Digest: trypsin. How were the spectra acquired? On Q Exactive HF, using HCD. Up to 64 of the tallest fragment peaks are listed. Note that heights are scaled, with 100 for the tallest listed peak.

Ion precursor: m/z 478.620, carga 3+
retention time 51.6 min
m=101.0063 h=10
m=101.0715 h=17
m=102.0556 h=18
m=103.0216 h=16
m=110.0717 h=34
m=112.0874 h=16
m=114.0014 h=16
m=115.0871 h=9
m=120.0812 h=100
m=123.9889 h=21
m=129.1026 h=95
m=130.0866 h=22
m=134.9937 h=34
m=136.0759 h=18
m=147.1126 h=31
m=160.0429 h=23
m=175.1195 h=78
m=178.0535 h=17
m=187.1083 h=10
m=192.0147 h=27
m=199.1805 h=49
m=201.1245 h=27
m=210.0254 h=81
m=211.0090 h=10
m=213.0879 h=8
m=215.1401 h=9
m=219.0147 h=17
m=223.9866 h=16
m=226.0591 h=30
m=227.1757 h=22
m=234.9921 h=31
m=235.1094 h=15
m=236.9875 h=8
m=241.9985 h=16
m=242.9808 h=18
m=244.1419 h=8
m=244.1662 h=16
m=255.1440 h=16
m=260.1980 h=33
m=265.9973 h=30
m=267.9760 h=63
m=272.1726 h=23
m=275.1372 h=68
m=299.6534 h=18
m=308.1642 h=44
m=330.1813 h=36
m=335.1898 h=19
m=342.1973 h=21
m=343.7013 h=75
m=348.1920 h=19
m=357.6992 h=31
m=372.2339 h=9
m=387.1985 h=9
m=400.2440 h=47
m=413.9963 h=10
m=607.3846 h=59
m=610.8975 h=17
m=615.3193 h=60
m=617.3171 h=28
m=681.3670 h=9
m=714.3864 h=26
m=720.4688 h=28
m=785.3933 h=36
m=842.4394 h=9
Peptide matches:
#1 SRKQDVIFSLLK, very strong, 99%
Elemental formula: C65H112N18O18; Calculated monoisotopic mass: 1432.8402 Da; Matched intensity: 36%; Bonds covered: 7 of 11; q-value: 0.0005
What each peak is: 101.0715 = immonium Q, 112.0874 = immonium R-NH3, 120.0812 = immonium F, 129.1026 = y1-H2O, 130.0866 = y1-NH3, 147.1126 = y1, 244.1419 = b2, 260.1980 = y2, 299.6534 = b5-NH3++, 308.1642 = b5++, 330.1813 = internal IFS-H2O, 348.1920 = internal IFS, 357.6992 = b6++, 372.2339 = b3, 607.3846 = y5, 615.3193 = b5, 714.3864 = b6, 720.4688 = y6